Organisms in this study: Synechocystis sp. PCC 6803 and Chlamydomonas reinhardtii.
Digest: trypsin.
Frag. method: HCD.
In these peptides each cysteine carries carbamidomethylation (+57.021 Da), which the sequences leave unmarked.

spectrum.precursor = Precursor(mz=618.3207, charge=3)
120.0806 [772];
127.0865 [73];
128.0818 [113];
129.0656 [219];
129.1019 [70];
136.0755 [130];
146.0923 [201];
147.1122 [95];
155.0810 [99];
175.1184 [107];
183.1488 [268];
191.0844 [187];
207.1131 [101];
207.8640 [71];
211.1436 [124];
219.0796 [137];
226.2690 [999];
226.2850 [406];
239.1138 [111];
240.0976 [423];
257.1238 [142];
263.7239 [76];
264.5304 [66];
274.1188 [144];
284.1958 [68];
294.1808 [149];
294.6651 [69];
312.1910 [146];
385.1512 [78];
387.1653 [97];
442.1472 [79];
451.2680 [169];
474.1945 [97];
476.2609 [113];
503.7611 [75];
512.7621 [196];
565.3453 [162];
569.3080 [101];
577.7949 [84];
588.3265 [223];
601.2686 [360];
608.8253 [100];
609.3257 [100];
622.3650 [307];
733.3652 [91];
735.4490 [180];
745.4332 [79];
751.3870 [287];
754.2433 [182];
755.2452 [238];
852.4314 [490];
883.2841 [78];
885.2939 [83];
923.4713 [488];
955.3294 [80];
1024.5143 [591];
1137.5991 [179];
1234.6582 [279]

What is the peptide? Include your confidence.
QQFSGAPLTATYHYLR
Estimated confidence: good, 90%

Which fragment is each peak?
ion	m/z
y1 +R	175.1184
y3 +YL	451.2680
y4 +H	588.3265
y4^2	294.6651
y5 +Y	751.3870
y6 +T	852.4314
y7 +A	923.4713
y8 +T	1024.5143
y8^2	512.7621
y9 +L	1137.5991
y9^2	569.3080
y10 +P	1234.6582
b2 +QQ	257.1238
y8-H2O^2	503.7611
y10-H2O^2	608.8253
y10-NH3^2	609.3257
b2-H2O	239.1138
b2-NH3	240.0976
b3-NH3	387.1653
b4-NH3	474.1945
b6-H2O	601.2686
int. GA	129.0656
int. PL-CO	183.1488
int. PL	211.1436
int. PLT-H2O	294.1808
int. PLT	312.1910
imm. F	120.0806
imm. Y	136.0755

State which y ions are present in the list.
y1, y3, y4, y5, y6, y7, y8, y9 and y10.

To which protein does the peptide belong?
Acyl-coenzyme A oxidase (CHLRE_05g232002v5, A0A2K3DRX6, Chlamydomonas reinhardtii), residues 488 to 503.

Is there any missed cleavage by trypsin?
Count: 0.